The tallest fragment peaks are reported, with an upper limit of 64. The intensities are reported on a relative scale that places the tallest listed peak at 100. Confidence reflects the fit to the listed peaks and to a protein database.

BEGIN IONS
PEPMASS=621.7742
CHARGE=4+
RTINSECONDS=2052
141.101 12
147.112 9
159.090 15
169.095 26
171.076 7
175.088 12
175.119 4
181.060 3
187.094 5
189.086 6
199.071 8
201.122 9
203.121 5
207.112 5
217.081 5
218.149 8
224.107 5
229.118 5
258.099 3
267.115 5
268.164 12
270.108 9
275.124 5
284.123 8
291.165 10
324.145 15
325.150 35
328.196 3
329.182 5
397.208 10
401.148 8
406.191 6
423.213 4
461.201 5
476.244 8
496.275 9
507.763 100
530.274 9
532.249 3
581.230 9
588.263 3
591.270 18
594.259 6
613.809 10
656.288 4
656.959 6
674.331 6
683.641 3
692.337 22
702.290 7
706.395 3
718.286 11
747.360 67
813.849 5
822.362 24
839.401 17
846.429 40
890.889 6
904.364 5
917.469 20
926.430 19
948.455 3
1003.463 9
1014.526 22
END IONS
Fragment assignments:
| m/z | ion |
|---|---|
| 147.11 | y1 +K |
| 218.15 | y2 +A |
| 692.34 | y6 |
| 839.40 | y7 +F |
| 926.43 | y8 +S |
| 532.25 | y9 2+ +H |
| 822.36 | y14 2+ |
| 890.89 | y15 2+ +H |
| 594.26 | y15 3+ |
| 656.29 | y16 3+ +W |
| 217.08 | b2 +ES |
| 201.12 | y2-NH3 |
| 328.20 | y3-H2O |
| 329.18 | y3-NH3 |
| 530.27 | y4-H2O |
| 813.85 | y14-NH3 2+ |
| 199.07 | b2-H2O |
| 270.11 | b3-H2O |
| 401.15 | b4-H2O |
| 702.29 | b12-H2O 2+ |
| 189.09 | a2 |
| 423.21 | internal VWH |
| 461.20 | internal WHH |
| 159.09 | W immonium |
Ranked matches:
* ESAMVWHHQEADHSFGSW[Oxidation]QAK, more likely than not, 70%

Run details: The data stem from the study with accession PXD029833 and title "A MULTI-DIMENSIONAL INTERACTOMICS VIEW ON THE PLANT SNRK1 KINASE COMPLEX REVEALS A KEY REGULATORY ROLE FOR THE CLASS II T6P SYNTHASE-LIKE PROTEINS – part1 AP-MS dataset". The sample comes from Arabidopsis thaliana. Digestion: trypsin.